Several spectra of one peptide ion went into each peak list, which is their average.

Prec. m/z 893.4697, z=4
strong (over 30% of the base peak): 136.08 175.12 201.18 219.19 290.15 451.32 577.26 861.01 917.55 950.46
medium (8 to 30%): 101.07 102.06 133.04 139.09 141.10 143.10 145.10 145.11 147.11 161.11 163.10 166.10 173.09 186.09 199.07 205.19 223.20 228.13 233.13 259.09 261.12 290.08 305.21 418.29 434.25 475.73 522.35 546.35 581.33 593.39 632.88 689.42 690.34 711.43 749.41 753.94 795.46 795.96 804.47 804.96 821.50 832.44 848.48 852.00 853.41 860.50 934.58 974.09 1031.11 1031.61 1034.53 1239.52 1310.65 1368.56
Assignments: {"175.12": "y1 +R", "290.15": "y2 +D", "577.26": "y5 +TAD", "690.34": "y6 +I", "853.41": "y7 +Y", "950.46": "y8 +P", "475.73": "y8^2", "1239.52": "y10 +C[Carbamidomethyl]E", "1368.56": "y11 +E", "418.29": "b1 +[iTRAQ8plex]-L", "546.35": "b2 +Q", "832.44": "b6", "632.88": "b7^2 +K[iTRAQ8plex]", "689.42": "b8^2 +I", "753.94": "b9^2 +E", "804.47": "b10^2 +T", "861.01": "b11^2 +L", "917.55": "b12^2 +I", "974.09": "b13^2 +I", "1031.11": "b14^2 +N", "795.46": "b10-H2O^2", "795.96": "b10-NH3^2", "852.00": "b11-H2O^2", "145.10": "internal-TA-CO", "173.09": "internal-TA", "186.09": "internal-QG", "228.13": "internal-IN", "233.13": "internal-PY-CO", "261.12": "internal-PY", "290.08": "internal-EC[Carbamidomethyl]", "101.07": "Q immonium", "102.06": "E immonium", "133.04": "C(cam) immonium", "136.08": "Y immonium", "305.21": "intact tag", "804.96": "b10^2+i", "1031.61": "b14^2+i"}
Hits:
1. [iTRAQ8plex]-LQGGGDK[iTRAQ8plex]IETLIINAAEC[Carbamidomethyl]EPYITADDR | very strong
Modifications: an iTRAQ 8-plex tag on the N-terminus, an iTRAQ 8-plex tag on K7 and carbamidomethylation on C18 | Calculated monoisotopic mass: 3569.8497 Da | Organism: Escherichia coli | Order taken from the database: G3-D6, C18-E19, T23-D25

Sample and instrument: This sample is of Escherichia coli origin. Fragmentation mode: HCD.